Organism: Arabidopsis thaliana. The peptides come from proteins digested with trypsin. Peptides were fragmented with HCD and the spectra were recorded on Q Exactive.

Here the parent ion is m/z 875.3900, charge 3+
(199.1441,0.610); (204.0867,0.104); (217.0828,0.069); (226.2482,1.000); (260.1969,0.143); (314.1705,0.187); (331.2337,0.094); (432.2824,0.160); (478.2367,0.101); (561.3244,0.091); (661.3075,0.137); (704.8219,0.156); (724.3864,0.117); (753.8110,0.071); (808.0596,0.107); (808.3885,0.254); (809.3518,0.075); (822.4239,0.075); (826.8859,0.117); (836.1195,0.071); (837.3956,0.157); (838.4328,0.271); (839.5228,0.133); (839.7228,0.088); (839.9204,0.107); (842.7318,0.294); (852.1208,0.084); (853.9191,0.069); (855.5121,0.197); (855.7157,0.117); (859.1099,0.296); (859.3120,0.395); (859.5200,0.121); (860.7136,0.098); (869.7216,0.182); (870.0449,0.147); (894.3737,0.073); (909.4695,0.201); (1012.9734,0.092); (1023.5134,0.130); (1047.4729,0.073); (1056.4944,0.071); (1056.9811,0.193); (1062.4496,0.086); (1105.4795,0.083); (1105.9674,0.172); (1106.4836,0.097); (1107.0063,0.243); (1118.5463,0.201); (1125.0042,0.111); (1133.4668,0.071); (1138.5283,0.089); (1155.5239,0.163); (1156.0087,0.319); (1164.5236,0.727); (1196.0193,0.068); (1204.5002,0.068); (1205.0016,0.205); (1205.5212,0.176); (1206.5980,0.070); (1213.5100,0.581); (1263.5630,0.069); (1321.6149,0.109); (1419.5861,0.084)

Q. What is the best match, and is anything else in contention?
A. VVDTSSREPFSGGS[Phospho]DNANYETALK
Probability correct: 0.85
Next best: VVDTSSREPFS[Phospho]GGSDNANYETALK [0.10]

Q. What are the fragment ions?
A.
ion	m/z
y2	260.20
y3	331.23
y4	432.28
y5	561.32
y6	724.39
y7	838.43
y8	909.47
y9	1023.51
y10	1138.53
y13	1419.59
y14^2+	753.81
y20^2+	1105.48
y21^2+	1156.01
y22^2+	1213.51
b2	199.14
b3	314.17
b10	1118.55
y13-H3PO4	1321.61
y13-H3PO4^2+	661.31
y14-H3PO4^2+	704.82
y16-H3PO4^2+	826.89
y19-H3PO4^2+	1012.97
y20-H3PO4^2+	1056.49
y21-H3PO4^2+	1107.01
y22-H3PO4^2+	1164.52
y22-H2O^2+	1204.50
y22-NH3^2+	1205.00
b16-H3PO4^2+	809.35
precursor-H3PO4^3+	842.73
precursor-NH3^3+	869.72
DT internal	217.08

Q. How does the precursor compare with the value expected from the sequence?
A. m/z (calc) = 875.3886; error = +1.6 ppm.

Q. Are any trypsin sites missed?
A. The enzyme failed to cut after R7, giving a count of 1.

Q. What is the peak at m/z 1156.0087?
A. The peak at m/z 1156.0087 is assigned to y21^2+, which represents the last 21 residues (TSSREPFSGGSDNANYETALK), charge 2+.